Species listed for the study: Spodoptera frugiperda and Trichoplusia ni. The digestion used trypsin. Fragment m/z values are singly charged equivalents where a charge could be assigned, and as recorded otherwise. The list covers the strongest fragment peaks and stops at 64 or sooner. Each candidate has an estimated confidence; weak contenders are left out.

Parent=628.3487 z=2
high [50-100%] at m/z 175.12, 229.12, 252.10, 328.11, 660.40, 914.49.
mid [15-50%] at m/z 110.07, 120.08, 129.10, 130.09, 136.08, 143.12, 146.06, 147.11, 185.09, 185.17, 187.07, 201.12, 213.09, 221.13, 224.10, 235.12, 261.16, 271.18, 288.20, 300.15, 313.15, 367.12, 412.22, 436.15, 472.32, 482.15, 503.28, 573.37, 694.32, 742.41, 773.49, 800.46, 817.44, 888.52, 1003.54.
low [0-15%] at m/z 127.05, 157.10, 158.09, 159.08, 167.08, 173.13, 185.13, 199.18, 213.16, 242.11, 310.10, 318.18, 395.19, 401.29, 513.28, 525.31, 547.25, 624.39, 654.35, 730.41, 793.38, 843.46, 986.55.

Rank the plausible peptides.
IDIPSGAVLENK
Estimated confidence: confident

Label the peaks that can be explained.
ion	m/z
y1-H2O	129.10
y1-NH3	130.09
y1	147.11
a2	201.12
b2	229.12
y2	261.16
y4	503.28
b7	654.35
y7	730.41
y8	817.44
y9	914.49